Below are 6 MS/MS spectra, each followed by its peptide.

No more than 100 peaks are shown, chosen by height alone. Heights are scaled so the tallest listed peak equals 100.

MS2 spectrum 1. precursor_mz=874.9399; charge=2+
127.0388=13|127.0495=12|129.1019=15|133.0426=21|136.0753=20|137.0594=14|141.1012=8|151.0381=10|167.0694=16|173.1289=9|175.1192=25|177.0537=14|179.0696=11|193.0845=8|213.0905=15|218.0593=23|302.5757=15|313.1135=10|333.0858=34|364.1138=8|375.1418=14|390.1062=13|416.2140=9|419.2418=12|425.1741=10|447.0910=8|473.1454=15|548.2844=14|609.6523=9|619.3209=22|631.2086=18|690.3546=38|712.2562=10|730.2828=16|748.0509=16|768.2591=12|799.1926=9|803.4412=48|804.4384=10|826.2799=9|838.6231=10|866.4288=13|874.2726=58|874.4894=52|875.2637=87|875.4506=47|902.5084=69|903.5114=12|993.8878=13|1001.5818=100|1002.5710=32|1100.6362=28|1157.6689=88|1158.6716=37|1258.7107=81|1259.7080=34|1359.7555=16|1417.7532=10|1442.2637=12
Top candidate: C(+57.02)GDGTTGVVVLAAEMLR (confidence 99%)
Ion assignments: 175.12 is y1 | 419.24 is y3 | 548.28 is y4 | 619.32 is y5 | 690.35 is y6 | 803.44 is y7 | 902.51 is y8 | 1001.58 is y9 | 1100.64 is y10 | 1157.67 is y11 | 1258.71 is y12 | 1359.76 is y13 | 218.06 is b2 | 333.09 is b3 | 390.11 is b4 | 473.15 is b5-18 | 631.21 is b7-18 | 730.28 is b8-18 | 133.04 is a1 | 866.43 is precursor-17^2+ | 804.44 is y7 isotope | 903.51 is y8 isotope | 1158.67 is y11 isotope | 1259.71 is y12 isotope

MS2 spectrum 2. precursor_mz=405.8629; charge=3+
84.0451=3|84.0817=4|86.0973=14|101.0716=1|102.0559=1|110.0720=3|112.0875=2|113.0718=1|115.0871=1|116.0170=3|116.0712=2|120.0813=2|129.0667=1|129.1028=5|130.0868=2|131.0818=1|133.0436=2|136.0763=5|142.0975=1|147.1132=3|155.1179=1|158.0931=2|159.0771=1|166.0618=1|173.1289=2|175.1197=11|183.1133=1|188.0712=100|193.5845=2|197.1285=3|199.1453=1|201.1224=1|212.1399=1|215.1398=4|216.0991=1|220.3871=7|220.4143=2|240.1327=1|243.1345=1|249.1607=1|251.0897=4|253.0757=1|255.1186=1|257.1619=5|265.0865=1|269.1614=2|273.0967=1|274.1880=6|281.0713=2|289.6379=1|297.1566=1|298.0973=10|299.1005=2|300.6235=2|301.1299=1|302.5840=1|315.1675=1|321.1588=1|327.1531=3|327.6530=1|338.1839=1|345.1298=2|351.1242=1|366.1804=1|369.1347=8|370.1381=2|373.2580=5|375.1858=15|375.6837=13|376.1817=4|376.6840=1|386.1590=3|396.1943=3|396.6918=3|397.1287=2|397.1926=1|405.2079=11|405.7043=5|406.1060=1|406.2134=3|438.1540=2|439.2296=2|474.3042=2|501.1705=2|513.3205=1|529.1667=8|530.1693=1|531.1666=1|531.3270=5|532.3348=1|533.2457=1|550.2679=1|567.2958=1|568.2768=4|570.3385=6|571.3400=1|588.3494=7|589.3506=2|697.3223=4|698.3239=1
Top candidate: C(+57.02)HAC(+57.02)VGGTVVR (confidence 99%)
Ion assignments: 175.12 is y1 | 274.19 is y2 | 373.26 is y3 | 474.30 is y4 | 531.33 is y5 | 588.35 is y6 | 298.10 is b2 | 369.13 is b3 | 529.17 is b4 | 265.09 is b4^2+ | 158.09 is y1-17 | 257.16 is y2-17 | 513.32 is y5-18 | 570.34 is y6-18 | 351.12 is b3-18 | 133.04 is a1 | 501.17 is a4 | 216.10 is internal-GGT | 315.17 is internal-VGGT | 110.07 is imm(H) | 112.09 is imm(R-17) | 299.10 is b2 isotope | 370.14 is b3 isotope | 530.17 is b4 isotope | 532.33 is y5 isotope | 571.34 is y6-18 isotope | 589.35 is y6 isotope

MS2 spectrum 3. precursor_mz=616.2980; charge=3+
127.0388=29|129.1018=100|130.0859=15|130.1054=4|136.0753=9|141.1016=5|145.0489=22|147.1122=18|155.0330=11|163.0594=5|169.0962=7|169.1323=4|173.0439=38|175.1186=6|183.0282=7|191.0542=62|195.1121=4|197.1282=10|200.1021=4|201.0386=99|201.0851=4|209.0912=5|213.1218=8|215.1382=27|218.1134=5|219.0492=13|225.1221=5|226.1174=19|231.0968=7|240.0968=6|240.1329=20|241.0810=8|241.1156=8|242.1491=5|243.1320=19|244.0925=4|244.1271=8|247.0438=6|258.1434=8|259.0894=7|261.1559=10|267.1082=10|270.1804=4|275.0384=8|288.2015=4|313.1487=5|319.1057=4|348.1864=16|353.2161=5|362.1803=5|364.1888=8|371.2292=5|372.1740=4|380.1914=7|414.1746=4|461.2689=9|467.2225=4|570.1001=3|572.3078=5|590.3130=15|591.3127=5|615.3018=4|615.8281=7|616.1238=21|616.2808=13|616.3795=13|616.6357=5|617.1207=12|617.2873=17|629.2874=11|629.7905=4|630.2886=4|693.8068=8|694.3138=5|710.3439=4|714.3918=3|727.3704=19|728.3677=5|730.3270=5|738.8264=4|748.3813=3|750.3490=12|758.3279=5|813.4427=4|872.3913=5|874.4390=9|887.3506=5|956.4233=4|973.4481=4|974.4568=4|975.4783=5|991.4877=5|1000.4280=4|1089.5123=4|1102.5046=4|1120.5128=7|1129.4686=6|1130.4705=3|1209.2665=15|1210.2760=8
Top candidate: KEIEEENTFHEISNK (confidence 99%)
Ion assignments: 147.11 is y1 | 261.16 is y2 | 348.19 is y3 | 461.27 is y4 | 590.31 is y5 | 727.37 is y6 | 364.19 is y6^2+ | 874.44 is y7 | 975.48 is y8 | 738.83 is y12^2+ | 258.14 is b2 | 371.23 is b3 | 872.39 is b7 | 973.45 is b8 | 1120.51 is b9 | 629.29 is b10^2+ | 693.81 is b11^2+ | 750.35 is b12^2+ | 129.10 is y1-18 | 130.09 is y1-17 | 244.13 is y2-17 | 572.31 is y5-18 | 710.34 is y6-17 | 730.33 is y12-17^2+ | 240.13 is b2-18 | 241.12 is b2-17 | 353.22 is b3-18 | 956.42 is b8-17 | 1102.50 is b9-18 | 362.18 is internal-HEI-18 | 372.17 is internal-EIE | 380.19 is internal-HEI | 414.17 is internal-FHE | 467.22 is internal-HEIS | 130.11 is y1-18 isotope | 591.31 is y5 isotope | 629.79 is b10^2+ isotope | 630.29 is b10^2+ 2nd isotope | 694.31 is b11^2+ isotope | 728.37 is y6 isotope | 974.46 is b8 isotope

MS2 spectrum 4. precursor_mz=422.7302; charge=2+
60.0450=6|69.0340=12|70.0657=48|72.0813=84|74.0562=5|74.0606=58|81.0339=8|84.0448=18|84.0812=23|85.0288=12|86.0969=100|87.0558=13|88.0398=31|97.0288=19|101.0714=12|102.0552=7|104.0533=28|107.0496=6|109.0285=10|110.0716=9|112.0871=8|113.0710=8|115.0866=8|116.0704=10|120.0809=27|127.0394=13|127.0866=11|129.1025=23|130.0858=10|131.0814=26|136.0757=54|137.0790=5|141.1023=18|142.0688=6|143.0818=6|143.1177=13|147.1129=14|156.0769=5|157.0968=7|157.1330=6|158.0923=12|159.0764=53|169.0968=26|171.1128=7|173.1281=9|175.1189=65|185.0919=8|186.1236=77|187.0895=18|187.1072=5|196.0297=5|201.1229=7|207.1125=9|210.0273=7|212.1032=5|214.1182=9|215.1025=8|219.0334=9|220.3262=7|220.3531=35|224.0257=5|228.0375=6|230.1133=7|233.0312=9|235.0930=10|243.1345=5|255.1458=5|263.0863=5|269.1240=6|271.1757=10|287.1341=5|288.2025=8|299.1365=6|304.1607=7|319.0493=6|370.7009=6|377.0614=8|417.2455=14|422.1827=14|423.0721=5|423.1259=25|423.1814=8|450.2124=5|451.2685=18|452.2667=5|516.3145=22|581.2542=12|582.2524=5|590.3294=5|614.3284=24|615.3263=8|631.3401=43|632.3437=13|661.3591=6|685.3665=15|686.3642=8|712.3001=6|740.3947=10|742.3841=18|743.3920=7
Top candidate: NVDVLER (confidence 99%)
Ion assignments: 175.12 is y1 | 304.16 is y2 | 417.25 is y3 | 516.31 is y4 | 631.34 is y5 | 214.12 is b2 | 158.09 is y1-17 | 287.13 is y2-17 | 87.06 is a1 | 186.12 is a2 | 72.08 is imm(V) | 84.04 is imm(E-18) | 86.10 is imm(L/I) | 88.04 is imm(D) | 102.06 is imm(E) | 112.09 is imm(R-17) | 632.34 is y5 isotope

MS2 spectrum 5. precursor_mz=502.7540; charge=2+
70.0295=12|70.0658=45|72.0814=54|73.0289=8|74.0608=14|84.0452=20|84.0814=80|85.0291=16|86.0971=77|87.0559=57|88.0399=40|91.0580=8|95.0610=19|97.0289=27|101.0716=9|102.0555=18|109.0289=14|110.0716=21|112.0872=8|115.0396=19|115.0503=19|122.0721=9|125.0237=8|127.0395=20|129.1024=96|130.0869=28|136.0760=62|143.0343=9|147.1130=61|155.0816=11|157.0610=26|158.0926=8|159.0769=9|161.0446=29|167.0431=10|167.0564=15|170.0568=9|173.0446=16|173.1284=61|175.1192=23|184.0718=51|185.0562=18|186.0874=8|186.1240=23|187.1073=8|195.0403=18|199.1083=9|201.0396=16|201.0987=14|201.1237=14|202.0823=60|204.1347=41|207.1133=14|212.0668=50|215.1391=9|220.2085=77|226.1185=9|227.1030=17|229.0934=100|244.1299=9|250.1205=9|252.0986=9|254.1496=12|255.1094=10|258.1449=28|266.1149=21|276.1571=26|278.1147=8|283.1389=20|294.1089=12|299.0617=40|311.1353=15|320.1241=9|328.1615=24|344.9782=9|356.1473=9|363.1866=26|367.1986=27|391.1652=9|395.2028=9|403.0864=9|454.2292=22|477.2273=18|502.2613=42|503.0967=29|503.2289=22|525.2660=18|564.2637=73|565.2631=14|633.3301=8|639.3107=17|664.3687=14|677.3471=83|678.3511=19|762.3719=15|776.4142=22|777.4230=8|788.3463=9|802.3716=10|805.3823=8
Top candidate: NNVLSNSEK (confidence 99%)
Ion assignments: 147.11 is y1 | 276.16 is y2 | 363.19 is y3 | 477.23 is y4 | 564.26 is y5 | 677.35 is y6 | 776.41 is y7 | 229.09 is b2 | 328.16 is b3 | 129.10 is y1-18 | 130.09 is y1-17 | 258.14 is y2-18 | 212.07 is b2-17 | 311.14 is b3-17 | 87.06 is a1 | 201.10 is a2 | 72.08 is imm(V) | 84.05 is imm(E-18) | 84.08 is imm(K-17) | 86.10 is imm(L/I) | 102.06 is imm(E) | 565.26 is y5 isotope | 678.35 is y6 isotope | 777.42 is y7 isotope

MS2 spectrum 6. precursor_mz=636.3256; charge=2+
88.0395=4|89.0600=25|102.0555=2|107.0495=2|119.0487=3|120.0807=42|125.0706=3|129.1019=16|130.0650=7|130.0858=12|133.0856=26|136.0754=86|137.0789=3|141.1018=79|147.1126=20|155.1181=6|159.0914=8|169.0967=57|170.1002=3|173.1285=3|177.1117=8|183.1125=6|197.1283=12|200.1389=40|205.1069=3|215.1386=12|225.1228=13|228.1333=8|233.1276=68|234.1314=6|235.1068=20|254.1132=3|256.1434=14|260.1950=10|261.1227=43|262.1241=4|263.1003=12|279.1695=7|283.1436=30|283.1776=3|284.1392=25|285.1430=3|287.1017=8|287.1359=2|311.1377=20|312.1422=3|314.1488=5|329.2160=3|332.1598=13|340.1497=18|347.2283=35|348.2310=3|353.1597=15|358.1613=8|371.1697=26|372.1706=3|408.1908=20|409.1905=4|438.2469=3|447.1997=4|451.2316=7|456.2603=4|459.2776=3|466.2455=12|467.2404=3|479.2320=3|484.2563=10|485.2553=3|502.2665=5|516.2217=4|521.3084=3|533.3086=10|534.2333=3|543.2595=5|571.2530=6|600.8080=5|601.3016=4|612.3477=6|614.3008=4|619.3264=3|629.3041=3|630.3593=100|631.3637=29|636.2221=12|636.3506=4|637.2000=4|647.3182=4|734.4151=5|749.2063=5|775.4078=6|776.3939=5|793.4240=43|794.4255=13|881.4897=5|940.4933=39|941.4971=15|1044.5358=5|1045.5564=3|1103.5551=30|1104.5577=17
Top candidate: APYFYPWSLK (confidence 99%)
Ion assignments: 147.11 is y1 | 260.20 is y2 | 347.23 is y3 | 533.31 is y4 | 630.36 is y5 | 793.42 is y6 | 940.49 is y7 | 1103.56 is y8 | 600.81 is y9^2+ | 169.10 is b2 | 332.16 is b3 | 479.23 is b4 | 129.10 is y1-18 | 130.09 is y1-17 | 329.22 is y3-18 | 612.35 is y5-18 | 775.41 is y6-18 | 776.39 is y6-17 | 314.15 is b3-18 | 141.10 is a2 | 451.23 is a4 | 233.13 is internal-PY-28 | 256.14 is internal-PW-28 | 261.12 is internal-PY | 283.14 is internal-YF-28 | 284.14 is internal-PW | 311.14 is internal-YF | 353.16 is internal-PWS-18 | 371.17 is internal-PWS | 408.19 is internal-PYF | 447.20 is internal-YPW | 484.26 is internal-PWSL | 534.23 is internal-YPWS | 571.25 is internal-PYFY | 120.08 is imm(F) | 136.08 is imm(Y) | 159.09 is imm(W) | 137.08 is imm(Y) isotope | 170.10 is b2 isotope | 234.13 is internal-PY-28 isotope | 262.12 is internal-PY isotope | 285.14 is internal-PW isotope | 312.14 is internal-YF isotope | 348.23 is y3 isotope | 372.17 is internal-PWS isotope | 409.19 is internal-PYF isotope | 485.26 is internal-PWSL isotope | 631.36 is y5 isotope | 794.43 is y6 isotope | 941.50 is y7 isotope | 1104.56 is y8 isotope

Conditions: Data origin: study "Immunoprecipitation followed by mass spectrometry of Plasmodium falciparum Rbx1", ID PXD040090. The sample originates from Plasmodium falciparum 3D7. Interaction partners of the Plasmodium falciparum RING-box protein Rbx1 were identified by Myc-Trap immunoprecipitation from parasites episomally expressing myc-tagged PfRbx1. Wild type D10 parasites processed the same way served as the control, with three experiments each. Conditions of this sample: treatment: Myc-Trap immunoprecipitation; extract: anti-Myc immunoprecipitate eluate. Proteolysis was carried out with trypsin. The instrument was Q Exactive HF, and the fragmentation method was HCD.